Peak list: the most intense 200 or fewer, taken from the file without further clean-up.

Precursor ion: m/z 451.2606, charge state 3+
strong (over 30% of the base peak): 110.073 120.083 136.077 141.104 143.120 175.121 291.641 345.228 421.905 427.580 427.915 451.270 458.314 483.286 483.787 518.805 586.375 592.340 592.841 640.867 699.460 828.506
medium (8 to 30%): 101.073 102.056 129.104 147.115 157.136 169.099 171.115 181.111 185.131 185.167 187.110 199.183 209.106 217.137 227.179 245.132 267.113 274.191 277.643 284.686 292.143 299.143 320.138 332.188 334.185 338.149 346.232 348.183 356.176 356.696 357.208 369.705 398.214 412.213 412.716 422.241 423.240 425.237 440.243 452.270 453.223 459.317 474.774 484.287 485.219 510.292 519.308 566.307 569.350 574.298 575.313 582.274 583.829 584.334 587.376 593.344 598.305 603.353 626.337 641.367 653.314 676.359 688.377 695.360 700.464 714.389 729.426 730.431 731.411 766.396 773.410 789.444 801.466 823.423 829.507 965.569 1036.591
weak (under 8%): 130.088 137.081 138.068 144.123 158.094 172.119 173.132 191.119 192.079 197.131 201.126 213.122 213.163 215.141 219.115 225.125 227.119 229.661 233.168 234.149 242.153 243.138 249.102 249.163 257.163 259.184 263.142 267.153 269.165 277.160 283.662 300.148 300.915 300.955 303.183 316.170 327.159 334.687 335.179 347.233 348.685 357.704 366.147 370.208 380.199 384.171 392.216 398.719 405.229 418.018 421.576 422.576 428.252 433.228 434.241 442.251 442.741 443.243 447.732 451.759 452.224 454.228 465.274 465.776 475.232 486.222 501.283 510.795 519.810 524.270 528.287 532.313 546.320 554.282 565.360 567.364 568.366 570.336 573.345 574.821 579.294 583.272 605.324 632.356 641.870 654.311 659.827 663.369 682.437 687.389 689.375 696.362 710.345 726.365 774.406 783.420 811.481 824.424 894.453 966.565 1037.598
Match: APFAHELQIAVR, 99%
PTMs: none
Explained intensity: 60%
Bond coverage: 11 of 11
Neutral mass: 1350.760 Da
Order taken from the database: none
Interpreted peaks: y4 458.31, y3 345.23, y8++ 483.29, y5 586.38, a2 141.10, imm. H 110.07, y10++ 592.34, y1 175.12, y7 828.51, y6 699.46, internal AV-CO 143.12, imm. F 120.08, y11+++ 427.58, y10++ isotope 592.84, y11+++ isotope 427.92, y8++ isotope 483.79, y11++ 640.87, y9++ 518.81, imm. Q 101.07, b2 169.10, internal PFAHE 582.27, internal IA-CO 157.14, y11++ isotope 641.37, y4 isotope 459.32, y2 274.19, y10-NH3++ 583.83, internal AV 171.12, internal PF-CO 217.14, internal AHE-H2O 320.14, internal AH 209.11, y7 isotope 829.51, internal FAH 356.18, internal AHE 338.15, internal IA 185.13, y5-NH3 569.35, internal PFAHEL 695.36, y9++ isotope 519.31, internal HE 267.11, internal PF 245.13, y5 isotope 587.38, imm. E 102.06, y6 isotope 700.46, internal FAHE 485.22, y3 isotope 346.23, y8 965.57, b7 766.40, internal AH-CO 181.11, b6 653.31, y8-NH3++ 474.77, y10++ 2nd isotope 593.34, y9-NH3++ 510.29, y8++ 2nd isotope 484.29, y10-NH3++ isotope 584.33, y11+++ 2nd isotope 428.25, y7-NH3 811.48, b3 316.17, y2-NH3 257.16, internal EL-CO 215.14, b8 894.45, b5 524.27, internal PFAHEL isotope 696.36, internal LQ 242.15, y11-NH3++ 632.36, y4++ 229.66, y1-NH3 158.09, y11++ 2nd isotope 641.87, y8 isotope 966.57, b8++ 447.73, internal PFAHE isotope 583.27, b6++ 327.16, y9-NH3++ isotope 510.80, y9++ 2nd isotope 519.81, internal HEL 380.20, internal EL 243.14, internal FA-CO 191.12, y6-NH3 682.44, y3 2nd isotope 347.23, internal AV isotope 172.12, internal HE-H2O 249.10, internal AV-CO isotope 144.12, internal FA 219.12, internal FAHE isotope 486.22, internal EL-H2O 225.13

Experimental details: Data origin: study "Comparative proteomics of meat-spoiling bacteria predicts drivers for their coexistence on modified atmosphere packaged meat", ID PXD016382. Recorded for this sample: material: bacterial cells; medium: meat simulation medium; time: exponential growth phase. Proteins were subjected to digestion with trypsin. Instrument used: Q Exactive HF-X. Fragmentation used: HCD.